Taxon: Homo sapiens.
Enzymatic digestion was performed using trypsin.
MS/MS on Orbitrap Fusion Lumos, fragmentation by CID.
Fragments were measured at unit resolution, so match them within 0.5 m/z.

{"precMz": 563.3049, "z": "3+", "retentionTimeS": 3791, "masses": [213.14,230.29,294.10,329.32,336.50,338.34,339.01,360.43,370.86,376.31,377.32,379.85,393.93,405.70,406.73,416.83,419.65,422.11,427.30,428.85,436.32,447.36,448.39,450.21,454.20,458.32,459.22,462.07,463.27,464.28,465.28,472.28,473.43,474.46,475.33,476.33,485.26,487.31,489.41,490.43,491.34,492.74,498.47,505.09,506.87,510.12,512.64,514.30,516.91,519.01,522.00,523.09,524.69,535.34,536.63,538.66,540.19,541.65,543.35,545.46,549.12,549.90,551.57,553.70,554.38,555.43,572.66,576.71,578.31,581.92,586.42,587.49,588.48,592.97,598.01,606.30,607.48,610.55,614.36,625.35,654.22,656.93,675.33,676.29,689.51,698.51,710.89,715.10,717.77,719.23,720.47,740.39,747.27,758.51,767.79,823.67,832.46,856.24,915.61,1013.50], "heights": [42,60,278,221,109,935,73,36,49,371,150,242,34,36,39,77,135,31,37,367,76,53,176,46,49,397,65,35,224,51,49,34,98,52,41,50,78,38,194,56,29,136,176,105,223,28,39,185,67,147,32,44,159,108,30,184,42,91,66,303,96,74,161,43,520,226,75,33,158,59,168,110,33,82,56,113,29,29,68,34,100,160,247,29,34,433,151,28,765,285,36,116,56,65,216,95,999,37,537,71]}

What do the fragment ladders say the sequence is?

A neutral mass of 1686.893 Da follows from the precursor at m/z 563.3049 with charge 3+.

Start at 19.018 (water plus a proton) and follow the y series from the C-terminus:
y1 376.31: +357.29 = K(+229.16)
y2 463.27: +86.96 = S
y3 578.31: +115.04 = D
y4 675.33: +97.02 = P
Going from the last y ion to the whole peptide (MH+): 1012.57 = an unresolved gap

b-ion series, N-terminus onward, starting at 1.007 (a proton):
b? 606.30: +605.29 = an unresolved gap
b? 832.46: +226.16 = possibly E + P, or L/I + L/I (order not shown)
b? 1013.50: +181.04 = an unresolved gap

Partial sequence: [605.29 Da][226.16 Da][181.04 Da]PDSK(tmt).

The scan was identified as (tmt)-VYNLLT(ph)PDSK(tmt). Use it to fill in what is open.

605.29 Da is (tmt)-VYN, whose residues add up to 605.338.
226.16 Da is LL, whose residues add up to 226.168.
181.04 Da is T(ph), whose residues add up to 181.014.
Total: 1686.900 Da calculated, 1686.893 Da from the precursor.

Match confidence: 0.99
Fragment annotation: y(4)++ at 338.34, y(1)+ at 376.31, y(5)-H3PO4++ at 379.85, y(5)++ at 428.85, y(6)-H3PO4++ at 436.32, b(6)-H3PO4++ at 458.32, y(2)+ at 463.27, y(6)++ at 485.26, y(7)-H3PO4++ at 492.74, b(6)-H2O++ at 498.47, b(7)-H3PO4++ at 506.87, y(7)++ at 541.65, y(3)+ at 578.31, b(3)+ at 606.30, b(3)+ isotope at 607.48, b(9)++ at 656.93, y(4)+ at 675.33, y(4)+ isotope at 676.29, b(5)+ at 832.46, b(6)-H3PO4+ at 915.61, b(6)+ at 1013.50